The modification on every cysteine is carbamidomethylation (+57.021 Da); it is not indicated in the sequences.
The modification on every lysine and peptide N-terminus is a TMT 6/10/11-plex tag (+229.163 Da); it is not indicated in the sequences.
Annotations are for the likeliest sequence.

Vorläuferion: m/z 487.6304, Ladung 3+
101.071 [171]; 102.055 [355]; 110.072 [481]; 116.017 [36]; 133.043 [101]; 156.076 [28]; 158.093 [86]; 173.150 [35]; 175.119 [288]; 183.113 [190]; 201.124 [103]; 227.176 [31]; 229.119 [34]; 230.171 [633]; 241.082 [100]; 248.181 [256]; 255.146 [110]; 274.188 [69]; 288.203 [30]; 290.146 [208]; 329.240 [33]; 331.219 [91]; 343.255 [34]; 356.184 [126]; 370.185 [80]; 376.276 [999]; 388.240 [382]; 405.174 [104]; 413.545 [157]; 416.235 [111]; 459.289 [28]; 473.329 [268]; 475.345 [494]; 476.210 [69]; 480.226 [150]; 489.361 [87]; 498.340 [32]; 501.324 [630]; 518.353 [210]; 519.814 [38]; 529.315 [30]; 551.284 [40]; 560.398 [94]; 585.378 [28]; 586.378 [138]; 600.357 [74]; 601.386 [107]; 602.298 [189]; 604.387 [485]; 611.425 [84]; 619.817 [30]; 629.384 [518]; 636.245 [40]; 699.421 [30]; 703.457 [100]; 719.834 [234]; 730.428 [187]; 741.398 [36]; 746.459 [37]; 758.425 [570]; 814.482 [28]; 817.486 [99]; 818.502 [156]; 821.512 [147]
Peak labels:
| m/z | ion |
|---|---|
| 376.276 | y1 +K |
| 475.345 | y2 +V |
| 604.387 | y3 +E |
| 703.457 | y4 +V |
| 331.219 | b1 +T |
| 388.240 | b2 +G |
| 501.324 | b3 +L |
| 629.384 | b4 +Q |
| 758.425 | b5 +E |
| 586.378 | y3-H2O |
| 814.482 | y5-H2O |
| 741.398 | b5-NH3 |
| 473.329 | a3 |
| 601.386 | a4 |
| 730.428 | a5 |
| 201.124 | int(EV-CO) |
| 229.119 | int(EV) |
| 101.071 | imm(Q) |
| 102.055 | imm(E) |
| 230.171 | tag ion |
Putative peptide: TGLQEVEVK, firm, 99%
Theoretical neutral mass: 1459.8652 Da
Precursor mass error: +2.9 ppm
Bonds covered: 8 of 8
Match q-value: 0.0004
Species: Homo sapiens
Observed mass: 1459.869 Da
Residues whose order the peaks leave open: none

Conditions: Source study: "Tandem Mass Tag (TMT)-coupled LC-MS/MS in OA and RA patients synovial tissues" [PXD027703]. This sample is of Homo sapiens origin. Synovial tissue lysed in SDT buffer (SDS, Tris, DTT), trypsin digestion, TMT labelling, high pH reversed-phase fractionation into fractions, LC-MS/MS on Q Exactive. Recorded for this sample: run type: fraction series; material: synovial tissue; mixed groups: rheumatoid arthritis pools and osteoarthritis pools; extract: high pH reversed-phase peptide fraction. Peptides were generated by digestion with trypsin. For these measurements the instrument was Q Exactive and fragmentation was done by HCD.